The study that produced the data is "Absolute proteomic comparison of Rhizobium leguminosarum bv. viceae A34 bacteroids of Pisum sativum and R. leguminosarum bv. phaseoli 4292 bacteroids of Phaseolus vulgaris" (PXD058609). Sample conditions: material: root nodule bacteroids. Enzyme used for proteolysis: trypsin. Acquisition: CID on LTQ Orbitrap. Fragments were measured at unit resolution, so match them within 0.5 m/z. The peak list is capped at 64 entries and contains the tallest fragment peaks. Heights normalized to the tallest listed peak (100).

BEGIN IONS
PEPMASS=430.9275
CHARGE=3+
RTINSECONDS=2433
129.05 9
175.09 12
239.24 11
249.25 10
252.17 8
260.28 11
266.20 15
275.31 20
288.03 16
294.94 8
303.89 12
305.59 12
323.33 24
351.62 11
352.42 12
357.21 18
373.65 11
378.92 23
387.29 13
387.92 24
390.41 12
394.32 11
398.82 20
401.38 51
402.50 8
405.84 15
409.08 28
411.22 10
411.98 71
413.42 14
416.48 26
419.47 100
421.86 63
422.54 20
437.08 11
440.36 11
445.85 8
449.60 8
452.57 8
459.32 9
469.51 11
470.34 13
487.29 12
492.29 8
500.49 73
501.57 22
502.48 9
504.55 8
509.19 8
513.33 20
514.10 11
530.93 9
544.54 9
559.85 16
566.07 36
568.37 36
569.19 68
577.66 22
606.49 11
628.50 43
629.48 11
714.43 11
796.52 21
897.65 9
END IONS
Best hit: HQKTPAQVIIR - 99%
PTMs: none; Intensity explained: 29%; Measured neutral mass: 1289.761 Da; Order not fixed by the main ion series: P5-A6
Matched peaks: 500.49 is y4 | 401.38 is y3 | 628.50 is y5 | 577.66 is y10^2 | 501.57 is y4 iso1 | 796.52 is y7 | 398.82 is y7^2 | 513.33 is y9^2 | 266.20 is b2 | 175.09 is y1 | 394.32 is b3 | 629.48 is y5 iso1 | 249.25 is b2-NH3 | 897.65 is y8 | 449.60 is y8^2 | 445.85 is b8^2 | 402.50 is y3 iso1 | 504.55 is y9-H2O^2